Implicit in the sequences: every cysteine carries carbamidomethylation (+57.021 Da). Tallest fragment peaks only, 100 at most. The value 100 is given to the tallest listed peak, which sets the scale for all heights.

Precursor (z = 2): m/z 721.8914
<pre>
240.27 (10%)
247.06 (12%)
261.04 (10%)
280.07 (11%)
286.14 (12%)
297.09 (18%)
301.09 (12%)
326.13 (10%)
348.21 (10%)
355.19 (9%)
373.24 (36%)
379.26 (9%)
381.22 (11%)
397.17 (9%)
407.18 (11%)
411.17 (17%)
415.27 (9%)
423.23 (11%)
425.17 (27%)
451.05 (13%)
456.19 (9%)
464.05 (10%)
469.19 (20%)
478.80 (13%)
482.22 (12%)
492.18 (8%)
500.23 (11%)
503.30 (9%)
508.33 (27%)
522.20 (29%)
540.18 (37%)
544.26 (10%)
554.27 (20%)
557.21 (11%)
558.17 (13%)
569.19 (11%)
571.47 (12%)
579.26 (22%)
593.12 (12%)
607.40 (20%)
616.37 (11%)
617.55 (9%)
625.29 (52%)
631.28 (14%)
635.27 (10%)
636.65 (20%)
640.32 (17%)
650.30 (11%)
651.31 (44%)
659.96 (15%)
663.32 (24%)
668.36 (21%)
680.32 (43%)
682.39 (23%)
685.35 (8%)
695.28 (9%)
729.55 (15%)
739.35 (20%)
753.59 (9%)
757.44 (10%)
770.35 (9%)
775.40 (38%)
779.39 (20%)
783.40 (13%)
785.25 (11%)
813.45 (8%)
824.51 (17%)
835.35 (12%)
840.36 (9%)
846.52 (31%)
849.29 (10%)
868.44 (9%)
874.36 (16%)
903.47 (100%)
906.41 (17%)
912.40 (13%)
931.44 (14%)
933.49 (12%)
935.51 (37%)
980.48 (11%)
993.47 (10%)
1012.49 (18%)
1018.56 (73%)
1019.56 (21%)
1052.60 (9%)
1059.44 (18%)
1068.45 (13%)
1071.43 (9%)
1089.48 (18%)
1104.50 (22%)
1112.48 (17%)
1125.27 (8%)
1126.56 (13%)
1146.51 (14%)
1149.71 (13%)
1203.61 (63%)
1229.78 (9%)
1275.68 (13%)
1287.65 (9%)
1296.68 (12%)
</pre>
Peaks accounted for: 508.33 [y4], 607.40 [y5], 775.40 [y7], 846.52 [y8], 903.47 [y9], 1018.56 [y10], 1203.61 [y13], 240.27 [b3], 297.09 [b4], 425.17 [b6], 540.18 [b7], 668.36 [b9], 739.35 [b10], 935.51 [b12], 1296.68 [b15], 757.44 [y7-H2O], 522.20 [b7-H2O], 579.26 [b8-H2O], 650.30 [b9-H2O], 407.18 [b6-H2O or y3], 1019.56 [y10 M+1]
Peptide: APAGGADGAAPVTLFK
Probability: 99%
Runners-up: none
PTMs: none | Elemental formula: C65H103N17O20 | Theoretical neutral mass: 1441.7565 Da | Explained intensity: 36% | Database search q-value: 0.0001

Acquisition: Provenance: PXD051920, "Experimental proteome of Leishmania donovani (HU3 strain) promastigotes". Origin (species): Leishmania donovani. Deep proteome profiling of Leishmania donovani HU3 promastigotes used for proteogenomic re-annotation of the genome, including new protein-coding genes, N-terminal extensions and post-translational modifications. A single cultured sample was digested by different procedures (S-Trap or in-gel, trypsin or chymotrypsin) and analysed by LC-MS/MS; there are no experimental groups. Conditions of this sample: strain: HU3; material: promastigote cells; time: mid-logarithmic growth phase; medium: RPMI with 10% fetal bovine serum and hemin. Cleaved with trypsin. The measurements were made on LTQ Orbitrap Velos. The fragment scans are low resolution (about ±0.5 m/z).